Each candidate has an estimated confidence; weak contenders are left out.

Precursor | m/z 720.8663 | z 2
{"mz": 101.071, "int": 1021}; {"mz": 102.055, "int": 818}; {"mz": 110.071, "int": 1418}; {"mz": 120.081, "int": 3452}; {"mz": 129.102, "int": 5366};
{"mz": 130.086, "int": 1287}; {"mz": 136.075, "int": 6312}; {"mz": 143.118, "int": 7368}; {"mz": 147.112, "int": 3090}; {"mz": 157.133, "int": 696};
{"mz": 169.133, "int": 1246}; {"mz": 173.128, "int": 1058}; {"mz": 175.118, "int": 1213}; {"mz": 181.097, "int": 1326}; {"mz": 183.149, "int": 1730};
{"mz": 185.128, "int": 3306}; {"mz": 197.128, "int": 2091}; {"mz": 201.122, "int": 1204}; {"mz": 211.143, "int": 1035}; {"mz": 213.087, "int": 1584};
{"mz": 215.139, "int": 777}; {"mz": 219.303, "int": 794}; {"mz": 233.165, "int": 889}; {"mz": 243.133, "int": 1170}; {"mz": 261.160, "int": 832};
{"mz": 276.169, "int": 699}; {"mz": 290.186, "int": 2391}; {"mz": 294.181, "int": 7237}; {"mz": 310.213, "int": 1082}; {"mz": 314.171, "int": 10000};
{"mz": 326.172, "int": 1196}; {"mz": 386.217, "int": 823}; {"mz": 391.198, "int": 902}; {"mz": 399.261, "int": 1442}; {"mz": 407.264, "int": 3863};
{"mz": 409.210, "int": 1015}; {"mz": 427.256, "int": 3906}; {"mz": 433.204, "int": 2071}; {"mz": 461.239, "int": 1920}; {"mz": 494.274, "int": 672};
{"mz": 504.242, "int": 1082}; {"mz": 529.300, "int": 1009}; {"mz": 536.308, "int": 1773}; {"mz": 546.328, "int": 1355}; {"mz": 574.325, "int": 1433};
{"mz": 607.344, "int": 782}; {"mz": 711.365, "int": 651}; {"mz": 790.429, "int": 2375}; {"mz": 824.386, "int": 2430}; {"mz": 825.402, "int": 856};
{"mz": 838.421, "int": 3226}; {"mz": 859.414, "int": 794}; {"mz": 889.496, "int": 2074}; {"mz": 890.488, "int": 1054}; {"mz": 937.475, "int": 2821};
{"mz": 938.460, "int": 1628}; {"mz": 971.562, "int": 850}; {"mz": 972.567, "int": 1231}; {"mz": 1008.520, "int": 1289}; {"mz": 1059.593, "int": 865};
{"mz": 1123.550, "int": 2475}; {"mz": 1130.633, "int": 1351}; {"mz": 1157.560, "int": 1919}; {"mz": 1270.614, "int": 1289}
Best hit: (+57.02)-IFDAVGFTFPNR
Match confidence: 85%
Modifications: carbamidomethylation on the N-terminus
Chemical formula: C68H97N17O18
Calculated mass: 1439.7197 Da
Mass error: -1.2 ppm
Matched intensity: 24%
Source protein: Neurochondrin (NCDN, Q9UBB6)
Position in protein: 76-87
Taxon: Homo sapiens
Matched peaks:
143.118  a(1)
120.081  imm. F
838.421  y(7)
937.475  y(8)
1123.550  y(10)
290.186  a(2)
433.204  b(3)
1008.520  y(9)
1270.614  y(11)
175.118  y(1)
504.242  b(4)
391.198  y(6)++
386.217  y(3)

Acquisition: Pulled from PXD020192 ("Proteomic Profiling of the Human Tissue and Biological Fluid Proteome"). This sample is of Homo sapiens origin. Conditions of this sample: material: frontal cortex; clinical group: normal. The proteins were cleaved with trypsin. MS2 spectra: HCD, acquired on Q Exactive HF.